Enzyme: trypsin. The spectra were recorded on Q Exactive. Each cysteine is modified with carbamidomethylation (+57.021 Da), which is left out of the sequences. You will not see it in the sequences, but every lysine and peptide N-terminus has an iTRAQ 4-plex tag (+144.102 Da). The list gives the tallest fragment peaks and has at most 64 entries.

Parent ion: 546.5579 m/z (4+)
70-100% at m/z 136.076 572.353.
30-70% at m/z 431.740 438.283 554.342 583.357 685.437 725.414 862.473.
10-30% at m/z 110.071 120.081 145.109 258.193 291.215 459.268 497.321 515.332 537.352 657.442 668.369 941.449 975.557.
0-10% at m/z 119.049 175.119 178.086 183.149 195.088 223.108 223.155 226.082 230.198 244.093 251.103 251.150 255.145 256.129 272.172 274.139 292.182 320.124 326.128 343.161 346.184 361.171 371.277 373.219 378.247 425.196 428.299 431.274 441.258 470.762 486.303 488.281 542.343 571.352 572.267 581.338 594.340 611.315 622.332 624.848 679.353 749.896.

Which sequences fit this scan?
ILGSGIYSSSVLHGMVFK (confidence 0.99)

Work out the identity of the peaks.
- y1, 291.215
- y2, 438.283
- y3, 537.352
- y5, 725.414
- y6, 862.473
- y6++, 431.740
- y7, 975.557
- y7++, 488.281
- y9++, 581.338
- y10++, 624.848
- y11++, 668.369
- y12++, 749.896
- b1, 258.193
- b2, 371.277
- b3, 428.299
- b4, 515.332
- b5, 572.353
- b6, 685.437
- b4-H2O, 497.321
- b5-H2O, 554.342
- a1, 230.198
- a6, 657.442
- int. HG, 195.088
- int. YS-CO, 223.108
- int. LH-CO, 223.155
- int. YS, 251.103
- int. LH, 251.150
- int. SSV-H2O, 256.129
- int. SSV, 274.139
- int. HGM, 326.128
- int. SSSV, 361.171
- int. HGMV, 425.196
- immonium H, 110.071
- immonium F, 120.081
- immonium Y, 136.076
- cleaved tag, 145.109

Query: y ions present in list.
y1, y2, y3, y5, y6, y7, y9, y10, y11 and y12.